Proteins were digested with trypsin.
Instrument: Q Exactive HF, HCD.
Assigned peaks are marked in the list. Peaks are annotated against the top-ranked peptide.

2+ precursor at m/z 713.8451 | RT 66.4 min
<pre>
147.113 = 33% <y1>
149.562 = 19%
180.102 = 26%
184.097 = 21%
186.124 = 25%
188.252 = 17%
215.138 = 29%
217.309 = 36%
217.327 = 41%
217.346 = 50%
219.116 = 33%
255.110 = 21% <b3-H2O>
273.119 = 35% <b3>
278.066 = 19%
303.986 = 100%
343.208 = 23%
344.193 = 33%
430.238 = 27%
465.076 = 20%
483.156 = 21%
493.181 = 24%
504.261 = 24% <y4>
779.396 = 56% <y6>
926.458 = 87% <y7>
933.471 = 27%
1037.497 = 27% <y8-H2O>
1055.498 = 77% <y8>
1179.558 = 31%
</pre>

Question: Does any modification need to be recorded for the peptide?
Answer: None.

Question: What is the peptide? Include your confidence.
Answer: {"ASNVEFFQEVEK": "99%"}

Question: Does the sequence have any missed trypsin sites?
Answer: It has none.

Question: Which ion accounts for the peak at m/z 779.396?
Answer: That's y6 at m/z 779.396, in other words the last 6 residues (FQEVEK), charge 1+.

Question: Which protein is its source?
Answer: Plexin-B2a isoform X1 (plxnb2a.1, A0AC58J7C8), residues 1068 to 1079.